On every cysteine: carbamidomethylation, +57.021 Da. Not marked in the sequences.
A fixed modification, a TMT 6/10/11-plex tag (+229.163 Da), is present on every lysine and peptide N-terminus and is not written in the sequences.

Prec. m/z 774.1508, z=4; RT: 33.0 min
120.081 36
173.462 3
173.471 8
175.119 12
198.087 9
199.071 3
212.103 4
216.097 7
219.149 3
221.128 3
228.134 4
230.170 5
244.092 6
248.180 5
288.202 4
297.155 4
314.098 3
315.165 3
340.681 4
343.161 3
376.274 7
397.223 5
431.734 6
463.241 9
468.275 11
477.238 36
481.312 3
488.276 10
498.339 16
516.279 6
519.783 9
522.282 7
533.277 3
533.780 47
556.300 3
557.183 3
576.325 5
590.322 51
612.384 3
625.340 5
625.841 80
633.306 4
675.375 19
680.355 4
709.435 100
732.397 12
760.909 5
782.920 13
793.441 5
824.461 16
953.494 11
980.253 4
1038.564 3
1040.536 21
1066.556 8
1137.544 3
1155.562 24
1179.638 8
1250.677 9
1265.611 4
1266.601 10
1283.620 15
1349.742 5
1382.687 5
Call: THPDLCILAVNTFVQDSEDPNPLIR [99%]
Molecular formula: C133[13C]4H218N35[15N]O43S
Measured neutral mass: 3092.574 Da
Order taken from the database: T1-H2, P3-D4, S17-E18, P22-L23
Fragment matches:
175.119,y1
288.202,y2
498.339,y4
612.384,y5
709.435,y6
824.461,y7
1040.536,y9
1155.562,y10
1283.620,y11
1382.687,y12
468.275,b2
680.355,b4
340.681,b4 2+
793.441,b5
397.223,b5 2+
477.238,b6 2+
1066.556,b7
533.780,b7 2+
1179.638,b8
590.322,b8 2+
1250.677,b9
625.841,b9 2+
1349.742,b10
675.375,b10 2+
732.397,b11 2+
782.920,b12 2+
481.312,y4-NH3
1137.544,y10-H2O
1265.611,y11-H2O
1266.601,y11-NH3
633.306,y11-H2O 2+
1038.564,a7
198.087,internal NT-H2O
212.103,internal PN
216.097,internal NT
228.134,internal VQ
244.092,internal QD
297.155,internal VNT-H2O
315.165,internal VNT
343.161,internal VQD
120.081,imm F
230.170,intact tag

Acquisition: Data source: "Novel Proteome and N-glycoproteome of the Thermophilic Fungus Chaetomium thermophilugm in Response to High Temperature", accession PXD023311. Sample from Thermochaetoides thermophila. Digest: trypsin. Acquired on Q Exactive Plus with HCD.